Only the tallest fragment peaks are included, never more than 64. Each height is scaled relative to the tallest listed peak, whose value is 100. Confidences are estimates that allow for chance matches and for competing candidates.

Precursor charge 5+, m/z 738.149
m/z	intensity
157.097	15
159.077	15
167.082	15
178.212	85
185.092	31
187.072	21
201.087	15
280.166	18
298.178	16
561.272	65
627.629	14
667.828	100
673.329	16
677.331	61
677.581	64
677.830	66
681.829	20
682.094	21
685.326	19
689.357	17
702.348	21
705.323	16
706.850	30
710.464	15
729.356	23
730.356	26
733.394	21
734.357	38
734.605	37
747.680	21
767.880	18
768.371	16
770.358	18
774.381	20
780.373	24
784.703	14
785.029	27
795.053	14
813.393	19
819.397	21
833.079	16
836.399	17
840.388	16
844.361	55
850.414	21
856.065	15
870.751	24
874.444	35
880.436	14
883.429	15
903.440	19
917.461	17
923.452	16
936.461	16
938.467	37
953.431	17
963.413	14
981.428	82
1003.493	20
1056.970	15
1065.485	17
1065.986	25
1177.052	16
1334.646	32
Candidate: C[Pyro-carbamidomethyl]LGEKWSHPPSC[Carbamidomethyl]IKTDC[Carbamidomethyl]LSLPSFENAKPMGEK
Certainty: speculative
Assigned peaks:
157.097	15	none
159.077	15	none
167.082	15	none
178.212	85	none
185.092	31	none
187.072	21	none
201.087	15	none
280.166	18	int. SLP-H2O
298.178	16	int. SLP
561.272	65	y5
627.629	14	none
667.828	100	y12(2+)
673.329	16	none
677.331	61	none
677.581	64	none
677.830	66	none
681.829	20	none
682.094	21	none
685.326	19	none
689.357	17	y6
702.348	21	none
705.323	16	none
706.850	30	none
710.464	15	none
729.356	23	none
730.356	26	none
733.394	21	none
734.357	38	none
734.605	37	none
747.680	21	none
767.880	18	y14(2+)
768.371	16	none
770.358	18	none
774.381	20	none
780.373	24	none
784.703	14	none
785.029	27	b20(3+)
795.053	14	none
813.393	19	none
819.397	21	none
833.079	16	none
836.399	17	none
840.388	16	none
844.361	55	b7
850.414	21	none
856.065	15	none
870.751	24	none
874.444	35	y8
880.436	14	none
883.429	15	none
903.440	19	none
917.461	17	none
923.452	16	none
936.461	16	none
938.467	37	none
953.431	17	y17-NH3(2+)
963.413	14	b8-H2O
981.428	82	b8
1003.493	20	y9
1056.970	15	none
1065.485	17	none
1065.986	25	none
1177.052	16	b20(2+)
1334.646	32	y12

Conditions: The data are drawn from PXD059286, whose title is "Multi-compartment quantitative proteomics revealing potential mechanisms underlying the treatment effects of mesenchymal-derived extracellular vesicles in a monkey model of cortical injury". The sample analysed here came from Macaca mulatta. Conditions of this sample: material: depleted plasma; health: cortical injury of primary motor cortex; time: 14 days after injury (before second infusion). Enzyme: trypsin. Fragment spectra were generated by HCD and measured on Orbitrap Fusion Lumos.